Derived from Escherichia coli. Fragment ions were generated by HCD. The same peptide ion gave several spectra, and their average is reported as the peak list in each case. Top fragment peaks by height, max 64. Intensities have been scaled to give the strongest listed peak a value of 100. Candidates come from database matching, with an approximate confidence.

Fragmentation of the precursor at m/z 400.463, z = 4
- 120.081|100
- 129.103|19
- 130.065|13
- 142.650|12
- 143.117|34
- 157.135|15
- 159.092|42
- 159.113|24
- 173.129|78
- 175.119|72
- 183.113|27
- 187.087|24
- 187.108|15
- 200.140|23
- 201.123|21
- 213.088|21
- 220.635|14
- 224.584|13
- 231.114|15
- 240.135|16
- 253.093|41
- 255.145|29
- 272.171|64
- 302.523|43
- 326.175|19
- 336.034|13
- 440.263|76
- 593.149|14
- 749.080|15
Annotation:
F immonium: 120.081
a2: 173.129
y1: 175.119
b2-H2O: 183.113
b2: 201.123
y4++: 220.635
b3-H2O: 240.135
y2-NH3: 255.145
y2: 272.171
y4: 440.263
Match: SLGQFNLDGINPAPR (confidence 90%)
Modifications: none
Matched intensity: 55%
Backbone bonds with an ion: 4 of 14
From protein: Chaperone protein DnaK (dnaK, P0A6Y8)
Residues: 453-467
Order not shown by the fragments: S1-L2, G3-N11, P12-A13